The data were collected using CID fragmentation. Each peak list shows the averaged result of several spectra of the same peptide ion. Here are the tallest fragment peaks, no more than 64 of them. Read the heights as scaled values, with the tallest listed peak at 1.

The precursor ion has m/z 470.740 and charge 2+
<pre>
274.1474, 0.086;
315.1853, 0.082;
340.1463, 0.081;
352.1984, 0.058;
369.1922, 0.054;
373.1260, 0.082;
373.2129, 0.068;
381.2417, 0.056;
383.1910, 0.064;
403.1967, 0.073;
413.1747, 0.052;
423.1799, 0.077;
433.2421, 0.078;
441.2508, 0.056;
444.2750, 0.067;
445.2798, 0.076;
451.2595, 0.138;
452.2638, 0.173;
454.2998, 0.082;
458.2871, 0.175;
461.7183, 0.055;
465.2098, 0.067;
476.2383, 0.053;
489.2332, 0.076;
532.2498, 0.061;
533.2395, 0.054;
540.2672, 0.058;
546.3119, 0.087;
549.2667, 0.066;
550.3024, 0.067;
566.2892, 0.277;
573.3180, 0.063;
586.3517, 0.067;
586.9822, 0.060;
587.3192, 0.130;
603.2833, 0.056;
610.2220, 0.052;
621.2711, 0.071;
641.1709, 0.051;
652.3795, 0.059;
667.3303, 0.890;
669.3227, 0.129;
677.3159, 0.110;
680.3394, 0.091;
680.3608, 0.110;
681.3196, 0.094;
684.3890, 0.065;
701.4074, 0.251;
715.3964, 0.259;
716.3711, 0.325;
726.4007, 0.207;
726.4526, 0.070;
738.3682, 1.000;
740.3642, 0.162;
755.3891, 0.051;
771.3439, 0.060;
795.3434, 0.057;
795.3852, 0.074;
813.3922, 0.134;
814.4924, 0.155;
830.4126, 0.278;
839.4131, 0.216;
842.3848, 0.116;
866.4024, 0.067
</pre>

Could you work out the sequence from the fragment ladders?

Precursor m/z 470.740 at 2+ works out to 939.465 Da neutral mass.

From a start of water plus a proton (19.018), the y ions read from the C-terminal end:
y(n) 451.2595: +432.2417 = residues left unassigned
y(n) 566.2892: +115.0297 = D
y(n) 667.3303: +101.0411 = T
y(n) 738.3682: +71.0379 = A
y(n) 839.4131: +101.0449 = T
Delta (MH+ - last y): 101.06 = T

Result: TTATD[gap 432.2417], incomplete where a mass is shown.

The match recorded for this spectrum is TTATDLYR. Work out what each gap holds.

LYR weighs 432.249, for the gap of 432.2417.
The whole peptide comes to 939.466 Da, against 939.465 measured.

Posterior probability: 0.99
Assigned peaks:
y3-H2O	433.2421
y3	451.2595
y4	566.2892
b6	603.2833
y5	667.3303
y6	738.3682
y7	839.4131